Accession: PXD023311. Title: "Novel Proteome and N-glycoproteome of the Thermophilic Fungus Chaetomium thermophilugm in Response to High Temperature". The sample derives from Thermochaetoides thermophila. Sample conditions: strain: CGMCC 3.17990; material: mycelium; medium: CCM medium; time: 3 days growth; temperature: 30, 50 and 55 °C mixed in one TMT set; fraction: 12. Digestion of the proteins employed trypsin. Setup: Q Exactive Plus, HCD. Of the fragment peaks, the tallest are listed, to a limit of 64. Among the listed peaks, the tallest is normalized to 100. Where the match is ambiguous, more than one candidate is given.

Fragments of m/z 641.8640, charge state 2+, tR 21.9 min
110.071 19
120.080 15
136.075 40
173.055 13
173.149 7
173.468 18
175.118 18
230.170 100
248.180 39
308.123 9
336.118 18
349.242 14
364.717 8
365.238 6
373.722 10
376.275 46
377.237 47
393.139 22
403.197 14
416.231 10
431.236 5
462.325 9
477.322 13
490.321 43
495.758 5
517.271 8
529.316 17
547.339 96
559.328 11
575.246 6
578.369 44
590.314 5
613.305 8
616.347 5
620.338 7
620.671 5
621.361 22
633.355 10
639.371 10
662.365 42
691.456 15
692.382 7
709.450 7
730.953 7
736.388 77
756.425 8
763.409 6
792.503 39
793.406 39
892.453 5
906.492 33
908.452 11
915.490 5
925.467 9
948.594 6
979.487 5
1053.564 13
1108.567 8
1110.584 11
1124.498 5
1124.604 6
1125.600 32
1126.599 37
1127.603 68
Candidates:
1) [TMT6plex]-FIMN[Deamidated]GNK[TMT6plex] | 98%
PTMs: a TMT 6/10/11-plex tag on the N-terminus, deamidation on N4 and a TMT 6/10/11-plex tag on K7
Calculated mass: 1281.7157 Da
Precursor error: -1.7 ppm
Bonds covered: 6 of 6
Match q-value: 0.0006
Protein match: Eukaryotic translation initiation factor 3 subunit A (TIF32, G0SHB1)
Location: 491-497
Organism: Chaetomium thermophilum
Peak annotations:
110.071 19 none
120.080 15 immonium F
136.075 40 none
173.055 13 none
173.149 7 none
173.468 18 none
175.118 18 none
230.170 100 tag ion
248.180 39 none
308.123 9 none
336.118 18 none
349.242 14 a1
364.717 8 none
365.238 6 none
373.722 10 none
376.275 46 y1
377.237 47 b1
393.139 22 none
403.197 14 none
416.231 10 none
431.236 5 none
462.325 9 a2
477.322 13 none
490.321 43 b2
495.758 5 none
517.271 8 none
529.316 17 none
547.339 96 y3
559.328 11 none
575.246 6 none
578.369 44 none
590.314 5 none
613.305 8 none
616.347 5 none
620.338 7 none
620.671 5 none
621.361 22 b3
633.355 10 prec-NH3 2+
639.371 10 none
662.365 42 y4
691.456 15 none
692.382 7 none
709.450 7 none
730.953 7 none
736.388 77 b4
756.425 8 none
763.409 6 none
792.503 39 none
793.406 39 b5
892.453 5 none
906.492 33 y6
908.452 11 none
915.490 5 none
925.467 9 none
948.594 6 none
979.487 5 none
1053.564 13 none
1108.567 8 none
1110.584 11 none
1124.498 5 none
1124.604 6 none
1125.600 32 none
1126.599 37 none
1127.603 68 none